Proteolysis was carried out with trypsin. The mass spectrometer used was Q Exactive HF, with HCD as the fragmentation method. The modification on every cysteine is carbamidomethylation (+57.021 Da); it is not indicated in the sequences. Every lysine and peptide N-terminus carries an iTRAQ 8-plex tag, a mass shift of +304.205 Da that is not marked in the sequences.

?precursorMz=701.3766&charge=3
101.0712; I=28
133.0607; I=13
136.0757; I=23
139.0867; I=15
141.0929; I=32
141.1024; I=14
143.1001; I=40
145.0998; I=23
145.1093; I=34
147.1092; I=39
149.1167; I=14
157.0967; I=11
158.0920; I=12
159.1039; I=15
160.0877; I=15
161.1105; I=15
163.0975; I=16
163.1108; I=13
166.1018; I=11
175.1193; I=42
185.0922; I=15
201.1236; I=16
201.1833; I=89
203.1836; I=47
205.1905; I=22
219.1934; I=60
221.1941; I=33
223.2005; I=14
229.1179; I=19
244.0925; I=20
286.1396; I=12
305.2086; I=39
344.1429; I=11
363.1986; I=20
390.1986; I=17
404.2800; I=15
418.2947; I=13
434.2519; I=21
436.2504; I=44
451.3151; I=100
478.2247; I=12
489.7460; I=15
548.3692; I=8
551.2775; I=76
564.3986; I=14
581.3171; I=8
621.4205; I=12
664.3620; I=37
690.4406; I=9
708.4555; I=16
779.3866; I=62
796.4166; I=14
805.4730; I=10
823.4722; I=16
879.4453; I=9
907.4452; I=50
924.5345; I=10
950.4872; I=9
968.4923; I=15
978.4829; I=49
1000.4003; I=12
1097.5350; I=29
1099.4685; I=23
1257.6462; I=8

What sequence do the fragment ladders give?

For precursor m/z 701.3766 and charge 3+: neutral mass 2101.108 Da.

y series | from C-terminus | start H2O + H+ (19.018):
y1 451.3151: +432.2973 = K(+304.21)
y2 564.3986: +113.0835 = L/I
y3 621.4205: +57.0219 = G
y4 708.4555: +87.0350 = S
y5 823.4722: +115.0167 = D
y6 924.5345: +101.0623 = T
Last y ion to whole peptide (MH+): 1177.58 = residues left unassigned

b series, read from the N-terminus, beginning at a proton (1.007):
b1 436.2504: +435.2431 = M with the terminal +304.21
b2 551.2775: +115.0271 = D
b3 664.3620: +113.0845 = L/I
b4 779.3866: +115.0246 = D
b5 907.4452: +128.0586 = Q
b6 978.4829: +71.0377 = A

Given the precursor mass, the b ion at 978.4829 and the y ion at 924.5345 break bonds that are 200.11 apart: possibly L/I + S, or T + V (order not shown)

Together the steps give MDLDQA<gap 200.11>TDSGLK, with each open stretch written as its mass. I and L are not distinguished.

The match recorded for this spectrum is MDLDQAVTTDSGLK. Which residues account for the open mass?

- VT: calculated 200.116, observed 200.11
Its calculated mass is 2101.119 Da, and the precursor gives 2101.108.

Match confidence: 99%
Peak labels:
- 451.32: y1
- 564.40: y2
- 621.42: y3
- 708.46: y4
- 823.47: y5
- 924.53: y6
- 436.25: b1
- 551.28: b2
- 664.36: b3
- 779.39: b4
- 907.45: b5
- 978.48: b6
- 690.44: y4-H2O
- 805.47: y5-H2O
- 879.45: a5
- 950.49: a6
- 344.14: int(DLD)
- 101.07: Q immonium
- 305.21: cleaved tag